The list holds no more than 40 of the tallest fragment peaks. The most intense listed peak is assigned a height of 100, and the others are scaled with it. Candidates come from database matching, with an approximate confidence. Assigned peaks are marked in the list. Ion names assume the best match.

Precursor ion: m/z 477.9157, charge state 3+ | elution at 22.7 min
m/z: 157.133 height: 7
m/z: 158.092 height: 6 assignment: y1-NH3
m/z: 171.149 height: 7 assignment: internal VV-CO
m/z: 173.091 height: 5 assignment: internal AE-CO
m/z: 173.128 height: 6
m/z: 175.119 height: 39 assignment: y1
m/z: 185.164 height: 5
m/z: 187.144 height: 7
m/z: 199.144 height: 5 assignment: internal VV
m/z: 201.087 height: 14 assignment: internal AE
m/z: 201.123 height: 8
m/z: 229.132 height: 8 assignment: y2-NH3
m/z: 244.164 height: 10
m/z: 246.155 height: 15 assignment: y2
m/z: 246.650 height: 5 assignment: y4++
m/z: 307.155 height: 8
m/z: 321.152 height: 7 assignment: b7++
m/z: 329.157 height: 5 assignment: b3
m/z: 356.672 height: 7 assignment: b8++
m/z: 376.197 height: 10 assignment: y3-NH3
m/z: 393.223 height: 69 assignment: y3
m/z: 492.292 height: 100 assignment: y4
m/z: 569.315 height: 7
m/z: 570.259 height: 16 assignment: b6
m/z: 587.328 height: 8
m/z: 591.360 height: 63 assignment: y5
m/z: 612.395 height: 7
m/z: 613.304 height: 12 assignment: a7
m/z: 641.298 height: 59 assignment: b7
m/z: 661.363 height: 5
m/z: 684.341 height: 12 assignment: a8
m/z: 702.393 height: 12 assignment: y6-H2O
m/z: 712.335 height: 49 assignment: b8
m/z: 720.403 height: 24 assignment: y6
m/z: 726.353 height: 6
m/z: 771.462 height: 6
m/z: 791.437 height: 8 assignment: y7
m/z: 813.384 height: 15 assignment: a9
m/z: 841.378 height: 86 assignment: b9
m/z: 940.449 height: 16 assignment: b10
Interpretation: N(+0.98)GRPSGAAEVVFAR
Confidence: 98%
Other candidates: nothing close
Mods: deamidation on N1; Molecular formula: C61H98N20O20; Mass error: -0.9 ppm; Explained intensity: 88%; Cleavages seen: 9 of 13; Order not shown by the fragments: N1-R3, P4-G6

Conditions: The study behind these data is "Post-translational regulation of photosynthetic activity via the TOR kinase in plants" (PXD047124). The sample was prepared from Nicotiana benthamiana. Conditions of this sample: material: leaf. Proteolytic enzyme: trypsin. Acquisition: HCD on Q Exactive.